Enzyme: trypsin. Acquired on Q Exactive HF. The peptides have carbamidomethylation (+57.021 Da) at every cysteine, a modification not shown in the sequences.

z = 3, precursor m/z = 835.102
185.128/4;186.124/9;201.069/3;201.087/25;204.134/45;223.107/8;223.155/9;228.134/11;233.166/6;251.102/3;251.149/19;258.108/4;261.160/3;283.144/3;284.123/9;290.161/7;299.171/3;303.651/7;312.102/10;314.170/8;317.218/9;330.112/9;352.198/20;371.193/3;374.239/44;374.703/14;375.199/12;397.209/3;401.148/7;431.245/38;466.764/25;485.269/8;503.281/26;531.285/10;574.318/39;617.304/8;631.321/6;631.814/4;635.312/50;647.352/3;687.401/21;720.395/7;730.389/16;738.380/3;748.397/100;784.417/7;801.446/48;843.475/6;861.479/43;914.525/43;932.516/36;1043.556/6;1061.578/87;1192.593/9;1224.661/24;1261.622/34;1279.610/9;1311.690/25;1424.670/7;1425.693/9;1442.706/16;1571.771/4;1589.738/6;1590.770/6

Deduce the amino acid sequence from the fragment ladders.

The precursor at m/z 835.102 with charge 3+ has a neutral mass of 2502.284 Da.

y series, C-terminal end first, starting from the mass of water plus a proton (19.018):
y2 204.134: +185.116 = maybe G + K; order not shown
y3 317.218: +113.084 = L/I
y4 374.239: +57.021 = G
y5 503.281: +129.042 = E
y6 574.318: +71.037 = A
y7 687.401: +113.083 = L/I
y8 801.446: +114.045 = N
y9 914.525: +113.079 = L/I
y11 1224.661: +310.136 = maybe F + Y; order not shown
y12 1311.690: +87.029 = S
y14 1571.771: +260.081 = maybe E + M; order not shown
What is left from the last y ion to MH+: 931.52 = an unassigned stretch

b ladder (N-terminus first), start = proton (1.007):
b2 251.149: +250.142 = maybe H + L/I; order not shown
b3 352.198: +101.049 = T
b 635.312: +283.114 = maybe P + W; order not shown
b 748.397: +113.085 = L/I
b 861.479: +113.082 = L/I
b 932.516: +71.037 = A
b 1192.593: +260.077 = maybe E + M; order not shown
b 1442.706: +250.113 = maybe S + Y; order not shown

Joining the ladders at b 1442.706 and y 1224.661: 163.07 = Y
Joining the ladders at b 1442.706 and y 914.525: 147.07 = F

Together the steps give {250.142}T{283.114}LLA{260.077}SYFLNLAEGL{185.116}, with each open stretch written as its mass. Mass does not tell L from I, so L stands for either.

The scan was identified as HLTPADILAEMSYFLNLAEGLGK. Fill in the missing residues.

250.142 Da is HL, whose residues add up to 250.143.
283.114 Da is PAD, whose residues add up to 283.117.
260.077 Da is EM, whose residues add up to 260.083.
185.116 Da is GK, whose residues add up to 185.116.
Its calculated mass is 2502.283 Da, and the precursor gives 2502.284.

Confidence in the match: 99%
Interpreted peaks:
204.134,y2
317.218,y3
374.239,y4
503.281,y5
574.318,y6
687.401,y7
801.446,y8
914.525,y9
1224.661,y11
1311.690,y12
1571.771,y14
251.149,b2
352.198,b3
635.312,b6
748.397,b7
374.703,b7^2
861.479,b8
431.245,b8^2
932.516,b9
466.764,b9^2
531.285,b10^2
1192.593,b11
1442.706,b13
186.124,y2-18
485.269,y5-18
784.417,y8-17
647.352,y12-18^2
1425.693,y13-17
617.304,b6-18
730.389,b7-18
843.475,b8-18
1043.556,b10-18
1261.622,b12-18
631.321,b12-18^2
1424.670,b13-18
223.155,a2
185.128,int. LA
201.087,int. AE
223.107,int. SY-28
228.134,int. LN
233.166,int. FL-28
251.102,int. SY
258.108,int. AEG
261.160,int. FL
284.123,int. PAD
299.171,int. NLA
314.170,int. LAE
371.193,int. LAEG
375.199,int. FLN
397.209,int. PADI